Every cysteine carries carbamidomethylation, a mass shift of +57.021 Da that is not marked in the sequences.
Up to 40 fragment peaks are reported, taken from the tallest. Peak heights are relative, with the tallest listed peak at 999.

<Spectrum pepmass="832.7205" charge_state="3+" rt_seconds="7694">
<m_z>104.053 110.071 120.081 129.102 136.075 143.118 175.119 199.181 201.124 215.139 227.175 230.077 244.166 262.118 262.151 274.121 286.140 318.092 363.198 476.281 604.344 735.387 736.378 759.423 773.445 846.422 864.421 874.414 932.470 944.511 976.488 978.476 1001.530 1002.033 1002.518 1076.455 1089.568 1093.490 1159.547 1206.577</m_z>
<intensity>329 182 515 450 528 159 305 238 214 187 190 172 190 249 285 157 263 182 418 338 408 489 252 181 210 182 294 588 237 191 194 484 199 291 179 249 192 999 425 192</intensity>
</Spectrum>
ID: SDDVKTEVIGDMLDNEMQLTSR, probability 99%
Error: -4.9 ppm
Explained intensity: 57%
Bonds covered: 13 of 21
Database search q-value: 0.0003
Measured neutral mass: 2495.140 Da
Peak labels: imm M (104.053), y1 (175.119), int LT (215.139), int DN (230.077), y2 (262.151), int IGD (286.140), b3 (318.092), y3 (363.198), y4 (476.281), y5 (604.344), y6 (735.387), y7-H2O (846.422), y7 (864.421), b8 (874.414), y8 (978.476), y9-NH3 (1076.455), y9 (1093.490), b11 (1159.547), y10 (1206.577)

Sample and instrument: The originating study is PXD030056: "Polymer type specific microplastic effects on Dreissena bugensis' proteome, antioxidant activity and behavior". The sample analysed here came from Dreissena rostriformis bugensis. Sample details: material: digestive gland. Proteolytic enzyme: trypsin. Instrument: Q Exactive HF-X.